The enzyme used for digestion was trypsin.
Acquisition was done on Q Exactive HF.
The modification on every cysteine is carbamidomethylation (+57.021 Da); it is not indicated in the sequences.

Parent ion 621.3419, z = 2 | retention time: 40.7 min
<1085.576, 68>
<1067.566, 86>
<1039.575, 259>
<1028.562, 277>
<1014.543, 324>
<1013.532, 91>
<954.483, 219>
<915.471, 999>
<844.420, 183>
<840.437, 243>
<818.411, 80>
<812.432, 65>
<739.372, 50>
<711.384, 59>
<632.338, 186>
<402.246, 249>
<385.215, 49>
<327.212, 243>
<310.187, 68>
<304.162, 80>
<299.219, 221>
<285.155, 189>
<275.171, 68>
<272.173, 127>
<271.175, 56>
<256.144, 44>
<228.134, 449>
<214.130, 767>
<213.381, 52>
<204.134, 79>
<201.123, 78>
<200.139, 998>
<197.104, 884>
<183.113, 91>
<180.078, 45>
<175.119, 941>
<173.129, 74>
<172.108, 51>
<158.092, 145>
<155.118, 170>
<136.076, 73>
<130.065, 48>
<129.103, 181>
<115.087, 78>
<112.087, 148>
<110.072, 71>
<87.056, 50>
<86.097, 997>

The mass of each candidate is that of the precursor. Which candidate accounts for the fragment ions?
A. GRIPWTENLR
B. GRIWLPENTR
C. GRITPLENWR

A, peptide GRIPWTENLR.

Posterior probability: 99%
Peak labels:
- y7, 915.471
- internal NL-CO, 200.139
- imm L/I, 86.097
- y1, 175.119
- b2-NH3, 197.104
- b2, 214.130
- internal NL, 228.134
- y8, 1028.562
- a9, 1039.575
- y3, 402.246
- b3, 327.212
- b7, 840.437
- a3, 299.219
- b8, 954.483
- y5, 632.338
- imm R-NH3, 112.087
- y1-NH3, 158.092
- b9, 1067.566
- y6, 818.411
- b3-NH3, 310.187
- y2-NH3, 271.175
- imm N, 87.056
- y3-NH3, 385.215